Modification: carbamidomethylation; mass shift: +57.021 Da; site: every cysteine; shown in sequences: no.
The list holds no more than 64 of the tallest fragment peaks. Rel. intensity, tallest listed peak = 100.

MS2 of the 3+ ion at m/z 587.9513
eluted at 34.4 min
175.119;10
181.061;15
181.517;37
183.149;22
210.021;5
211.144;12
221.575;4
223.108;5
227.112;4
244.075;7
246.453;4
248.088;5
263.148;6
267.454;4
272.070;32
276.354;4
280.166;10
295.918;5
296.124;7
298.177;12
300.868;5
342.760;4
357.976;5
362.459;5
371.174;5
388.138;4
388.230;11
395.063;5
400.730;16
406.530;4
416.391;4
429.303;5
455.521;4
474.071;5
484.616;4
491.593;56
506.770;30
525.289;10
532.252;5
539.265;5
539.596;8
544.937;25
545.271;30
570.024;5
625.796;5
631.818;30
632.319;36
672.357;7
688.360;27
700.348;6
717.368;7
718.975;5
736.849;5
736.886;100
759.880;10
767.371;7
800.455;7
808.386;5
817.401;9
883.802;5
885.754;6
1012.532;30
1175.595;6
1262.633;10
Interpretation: (ac)-SCPLSYPDKFHAAAR
Conf.: confident
Next best: none close
PTMs: acetylation on the N-terminus
Elemental formula: C78H116N22O23S
Monoisotopic mass: 1760.8304 Da
Precursor error: +0.9 ppm
From protein: ACB domain-containing protein (CHLRE_02g074650v5, A0A2K3E021)
Protein positions: 2-16
Residues the ladder does not order: P7-D8
Marked peaks:
y(1)	175.12
y(4)	388.23
y(5)	525.29
y(5)^2+	263.15
y(6)	672.36
y(7)	800.46
y(7)^2+	400.73
y(9)	1012.53
y(9)^2+	506.77
y(10)	1175.60
y(11)	1262.63
y(11)^2+	631.82
y(12)^2+	688.36
y(13)^2+	736.89
y(13)^3+	491.59
y(14)^3+	544.94
y(14)-17^2+	808.39
b(2)-18	272.07
internal PL-28	183.15
internal PL	211.14
internal PLS-18	280.17
internal PLS	298.18
internal CPL	371.17
y(14)^3+ isotope	545.27
y(11)^2+ isotope	632.32

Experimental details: Sample source (organism): Chlamydomonas reinhardtii. Sample details: strain: CC-4422 (dhc1b-3, mt+); genotype: dhc1b-3 temperature-sensitive dynein-2 heavy chain mutant; material: cilia; treatment: 34 °C for 10 hours, in situ DSSO cross-linking; medium: Tris-acetate-phosphate (TAP); extract: DSSO cross-linked peptides, size exclusion chromatography fraction; fraction: SEC C4. Digestion was done with trypsin. Instrument of acquisition: Orbitrap Eclipse.